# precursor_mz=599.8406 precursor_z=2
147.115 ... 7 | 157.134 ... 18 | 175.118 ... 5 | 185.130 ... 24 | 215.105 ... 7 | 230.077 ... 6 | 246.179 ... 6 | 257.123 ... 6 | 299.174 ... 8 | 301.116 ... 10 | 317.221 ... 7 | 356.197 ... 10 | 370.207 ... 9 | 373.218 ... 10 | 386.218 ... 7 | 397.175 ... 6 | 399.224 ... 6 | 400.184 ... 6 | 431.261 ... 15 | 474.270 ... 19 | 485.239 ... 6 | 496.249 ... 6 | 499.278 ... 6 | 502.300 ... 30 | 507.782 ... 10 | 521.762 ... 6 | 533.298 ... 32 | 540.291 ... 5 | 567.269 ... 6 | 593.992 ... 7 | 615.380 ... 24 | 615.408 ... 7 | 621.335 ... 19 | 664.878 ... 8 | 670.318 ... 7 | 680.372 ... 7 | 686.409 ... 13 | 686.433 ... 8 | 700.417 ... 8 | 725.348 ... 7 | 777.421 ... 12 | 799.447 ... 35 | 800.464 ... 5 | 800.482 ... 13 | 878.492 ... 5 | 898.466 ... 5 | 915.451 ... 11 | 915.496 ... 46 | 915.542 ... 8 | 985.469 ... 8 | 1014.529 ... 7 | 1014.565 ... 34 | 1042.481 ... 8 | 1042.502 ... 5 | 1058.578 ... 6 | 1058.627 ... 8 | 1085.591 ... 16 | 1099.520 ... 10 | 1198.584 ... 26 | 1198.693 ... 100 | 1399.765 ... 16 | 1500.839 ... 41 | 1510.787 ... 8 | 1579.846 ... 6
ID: LAVDNAIANAVK
Match probability: 0.99
Modifications: none
Theoretical neutral mass: 1197.6717 Da
Share of listed intensity explained: 39%
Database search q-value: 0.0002
Labelled peaks:
y9 915.496
y10 1014.565
y5 502.300
y6 615.380
b2 185.130
a2 157.134
y11 1085.591
y4 431.261
y7 686.409
int. DNA 301.116
y10++ 507.782
int. NAIA 370.207
int. NAI 299.174
b7-NH3 680.372
y3 317.221
y1 147.115
y2 246.179
int. ANA 257.123
b4 399.224
int. AVDN 400.184
b5-NH3 496.249
b6-NH3 567.269
y10-NH3++ 499.278
y8 800.464
y9-NH3 898.466

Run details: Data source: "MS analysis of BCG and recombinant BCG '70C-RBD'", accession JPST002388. Sample details: organism: Mycobacterium bovis BCG; medium: Sauton medium; extract: SDS-PAGE gel band, in-gel trypsin digest. Protease for the digest: trypsin. Spectra were acquired on TripleTOF 5600.